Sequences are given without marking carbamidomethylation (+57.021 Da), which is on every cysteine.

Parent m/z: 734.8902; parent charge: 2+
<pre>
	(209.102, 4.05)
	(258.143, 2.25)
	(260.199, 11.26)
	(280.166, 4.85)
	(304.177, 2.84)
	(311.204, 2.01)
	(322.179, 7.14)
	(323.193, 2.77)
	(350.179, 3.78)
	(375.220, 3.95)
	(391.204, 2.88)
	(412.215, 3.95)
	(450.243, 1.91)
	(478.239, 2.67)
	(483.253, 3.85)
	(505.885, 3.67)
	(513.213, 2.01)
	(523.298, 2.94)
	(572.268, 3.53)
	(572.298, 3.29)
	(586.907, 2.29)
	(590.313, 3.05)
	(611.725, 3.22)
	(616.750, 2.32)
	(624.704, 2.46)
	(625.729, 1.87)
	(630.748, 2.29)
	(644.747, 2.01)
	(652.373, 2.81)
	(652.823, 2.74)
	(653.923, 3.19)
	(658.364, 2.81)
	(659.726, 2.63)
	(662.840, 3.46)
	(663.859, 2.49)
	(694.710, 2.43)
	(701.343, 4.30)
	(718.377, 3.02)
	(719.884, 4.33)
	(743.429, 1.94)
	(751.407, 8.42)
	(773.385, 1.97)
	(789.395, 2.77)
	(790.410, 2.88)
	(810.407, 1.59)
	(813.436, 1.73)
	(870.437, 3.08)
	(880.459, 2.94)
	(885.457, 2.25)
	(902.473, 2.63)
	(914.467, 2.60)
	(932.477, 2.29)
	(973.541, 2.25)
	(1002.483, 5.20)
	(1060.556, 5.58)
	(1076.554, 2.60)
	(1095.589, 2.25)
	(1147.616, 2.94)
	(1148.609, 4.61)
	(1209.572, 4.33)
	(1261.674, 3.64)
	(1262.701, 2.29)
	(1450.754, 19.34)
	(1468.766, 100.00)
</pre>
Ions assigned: 209.102 b2, 260.199 y2, 304.177 b3-H2O, 375.220 y3, 391.204 b4-H2O, 478.239 b5-H2O, 572.298 y5-H2O, 590.313 y5, 652.823 b13-H2O^2+, 701.343 y6-NH3, 718.377 y6, 751.407 b8, 789.395 y7, 885.457 y8-NH3, 973.541 y9, 1060.556 y10, 1076.554 b11-H2O, 1147.616 y11, 1209.572 b12, 1468.766 parent
Candidate: HALSSALAQNTDLK - very strong
Modifications: none
Monoisotopic mass: 1467.7682 Da
Error: -1.6 ppm
Explained intensity: 55%
Backbone bonds with an ion: 9 of 13
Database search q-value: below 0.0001
From protein: Oxysterol-binding protein (OSBPL3, F1MLJ5)
Species: Bos taurus
Residues the ladder does not order: H1-A2, A6-L7, N10-T11, L13-K14

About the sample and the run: The sample was taken from Bos taurus. Proteolytic enzyme: trypsin. Which instrument? timsTOF.